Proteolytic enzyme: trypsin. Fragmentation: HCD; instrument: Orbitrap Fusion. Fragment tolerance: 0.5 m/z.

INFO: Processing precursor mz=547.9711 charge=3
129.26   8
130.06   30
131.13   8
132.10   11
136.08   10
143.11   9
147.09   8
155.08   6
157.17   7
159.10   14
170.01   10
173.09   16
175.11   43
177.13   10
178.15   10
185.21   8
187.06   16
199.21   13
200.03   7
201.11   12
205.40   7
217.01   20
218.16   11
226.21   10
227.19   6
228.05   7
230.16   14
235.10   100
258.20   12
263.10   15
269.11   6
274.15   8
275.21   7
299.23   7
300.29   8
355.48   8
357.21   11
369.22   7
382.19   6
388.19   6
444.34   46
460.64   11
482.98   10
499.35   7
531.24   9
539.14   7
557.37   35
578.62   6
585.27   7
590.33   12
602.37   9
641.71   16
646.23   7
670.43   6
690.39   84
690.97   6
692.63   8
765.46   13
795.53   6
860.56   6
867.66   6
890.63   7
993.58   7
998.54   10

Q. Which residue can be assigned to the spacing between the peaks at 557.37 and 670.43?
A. Subtraction gives 113.06, which matches the residue mass of leucine or isoleucine (L/I) (113.08).

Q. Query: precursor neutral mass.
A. With 1.00728 as the proton mass, (m/z − 1.00728) × 3 = 1640.891 Da.

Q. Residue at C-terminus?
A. Arginine, written R.

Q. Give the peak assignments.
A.
235.10 a2+
690.39 y13++
444.34 y4+
175.11 y1+
557.37 y5+
641.71 y12++
263.10 b2+
460.64 y13+++
132.10 b2++
998.54 y10+
274.15 y2+
369.22 y3-H2O+
157.17 y1-H2O+
670.43 y6+

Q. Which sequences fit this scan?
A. DFPQRPGSSLLGLVR
Est. probability: 0.99

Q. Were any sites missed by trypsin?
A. None were missed.